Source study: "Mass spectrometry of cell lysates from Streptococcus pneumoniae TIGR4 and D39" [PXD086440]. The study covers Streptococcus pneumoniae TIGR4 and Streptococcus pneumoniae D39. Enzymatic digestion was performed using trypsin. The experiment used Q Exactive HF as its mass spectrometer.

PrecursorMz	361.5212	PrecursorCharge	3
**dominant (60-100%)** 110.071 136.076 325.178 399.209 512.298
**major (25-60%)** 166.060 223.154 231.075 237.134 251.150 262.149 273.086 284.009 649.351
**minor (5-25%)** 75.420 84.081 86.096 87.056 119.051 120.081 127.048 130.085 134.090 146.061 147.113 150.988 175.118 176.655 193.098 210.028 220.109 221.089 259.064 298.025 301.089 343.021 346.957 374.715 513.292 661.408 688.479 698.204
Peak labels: 175.118 y1+ +R, 262.149 y2+ +S, 399.209 y3+ +H, 512.298 y4+ +L, 649.351 y5+ +H, 325.178 y5++, 374.715 y6++ +V, 87.056 a1+, 193.098 internal GY-CO, 221.089 internal GY, 223.154 internal HL-CO, 237.134 internal VH, 251.150 internal HL, 86.096 imm(L/I), 110.071 imm(H), 136.076 imm(Y)
Call: NGYVHLHSR (99%)
Formula: C47H71N17O13; Calculated mass: 1081.5417 Da; Precursor error: +0.0 ppm; Bonds covered: 6 of 8; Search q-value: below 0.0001; From protein: DNA-directed RNA polymerase subunit beta' (rpoC, Q04IK7); Position in protein: 529-537; Taxon: Streptococcus pneumoniae; Neutral mass: 1081.542 Da